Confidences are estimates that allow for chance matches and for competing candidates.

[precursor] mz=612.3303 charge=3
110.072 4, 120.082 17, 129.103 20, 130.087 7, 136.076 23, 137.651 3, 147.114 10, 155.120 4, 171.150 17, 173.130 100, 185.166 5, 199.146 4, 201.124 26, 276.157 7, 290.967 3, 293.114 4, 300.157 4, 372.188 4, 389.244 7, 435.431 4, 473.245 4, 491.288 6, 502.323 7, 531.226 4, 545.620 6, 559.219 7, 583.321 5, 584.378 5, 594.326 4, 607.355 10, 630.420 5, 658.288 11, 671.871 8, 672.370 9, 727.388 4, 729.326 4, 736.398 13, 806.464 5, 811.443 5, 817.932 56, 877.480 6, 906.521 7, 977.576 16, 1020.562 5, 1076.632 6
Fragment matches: 147.114: y1 +K, 276.157: y2 +E, 389.244: y3 +L, 502.323: y4 +I, 630.420: y5 +K, 906.521: y7 +FE, 977.576: y8 +A, 1076.632: y9 +V, 607.355: y10(2+) +H, 671.871: y11(2+) +E, 736.398: y12(2+) +E, 817.932: y13(2+) +Y, 545.620: y13(3+), 583.321: y14(3+) +L, 201.124: b2 +SL, 129.103: y1-H2O, 130.087: y1-NH3, 727.388: y12-H2O(2+), 173.130: a2, 293.114: internal-YE, 559.219: internal-YEEH, 110.072: immonium H, 120.082: immonium F, 136.076: immonium Y, 672.370: y11(2+)+i
Possible identities: {"SLYEEHVAFEKILEK": 0.99}
Precursor error: +9.7 ppm
Intensity explained: 78%
Bonds covered: 13 of 14
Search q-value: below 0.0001
From protein: DUF465 domain-containing protein (C3Y92_10465, A0A4P6HLP8)
Neutral mass: 1833.969 Da
Order not fixed by the main ion series: F9-E10

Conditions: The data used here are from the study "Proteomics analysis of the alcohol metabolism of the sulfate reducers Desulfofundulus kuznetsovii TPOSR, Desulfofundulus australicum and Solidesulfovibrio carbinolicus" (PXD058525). Sample conditions: material: cells; genotype: wild type; treatment: electron donor: ethanol; dose: 20 mM; medium: sulfate basal medium with cobalt and vitamin B12; time: mid-exponential phase. Cleavage enzyme: trypsin. Acquired on Orbitrap Exploris 480 with HCD.